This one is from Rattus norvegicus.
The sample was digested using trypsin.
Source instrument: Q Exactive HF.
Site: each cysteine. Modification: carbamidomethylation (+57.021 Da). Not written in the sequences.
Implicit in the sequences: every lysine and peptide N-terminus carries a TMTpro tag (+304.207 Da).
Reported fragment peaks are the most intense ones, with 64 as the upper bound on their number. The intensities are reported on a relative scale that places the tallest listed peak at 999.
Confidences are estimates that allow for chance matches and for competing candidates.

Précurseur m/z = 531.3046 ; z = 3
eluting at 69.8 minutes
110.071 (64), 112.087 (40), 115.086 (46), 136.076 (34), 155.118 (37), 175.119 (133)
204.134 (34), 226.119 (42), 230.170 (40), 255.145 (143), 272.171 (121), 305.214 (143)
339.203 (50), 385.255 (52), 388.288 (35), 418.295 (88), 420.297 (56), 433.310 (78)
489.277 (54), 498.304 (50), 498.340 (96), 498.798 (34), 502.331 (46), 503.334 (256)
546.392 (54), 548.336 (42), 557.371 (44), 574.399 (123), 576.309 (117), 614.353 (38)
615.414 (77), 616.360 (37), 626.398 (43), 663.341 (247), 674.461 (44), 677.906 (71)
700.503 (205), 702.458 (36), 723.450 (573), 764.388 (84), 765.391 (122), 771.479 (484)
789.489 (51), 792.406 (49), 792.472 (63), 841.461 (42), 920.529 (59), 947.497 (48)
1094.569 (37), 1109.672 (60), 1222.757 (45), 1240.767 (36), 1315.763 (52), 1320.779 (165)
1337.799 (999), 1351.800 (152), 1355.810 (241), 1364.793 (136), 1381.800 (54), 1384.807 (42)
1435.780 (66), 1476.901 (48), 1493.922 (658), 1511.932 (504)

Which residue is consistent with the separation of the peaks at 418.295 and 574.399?
Gap of 156.104 observed, consistent with residue mass 156.101 for arginine (R).

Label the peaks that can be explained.
175.12 (y1 +R) | 272.17 (y2 +P) | 385.26 (y3 +L) | 498.34 (y4 +L) | 626.40 (y5 +Q) | 723.45 (y6 +P) | 418.30 (b1 +L) | 574.40 (b2 +R) | 702.46 (b3 +Q) | 1094.57 (b6 +S(+79.97)PQ) | 255.15 (y2-NH3) | 792.47 (y7-H3PO4) | 920.53 (y8-H3PO4) | 557.37 (b2-NH3) | 771.48 (b4-H3PO4) | 498.80 (b6-H3PO4++) | 1109.67 (b7-H3PO4) | 1222.76 (b8-H3PO4) | 674.46 (a3) | 339.20 (PQL internal) | 112.09 (immonium R-NH3) | 305.21 (tag ion)

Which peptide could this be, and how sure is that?
1. LRQS(+79.97)PQLLPR: 99%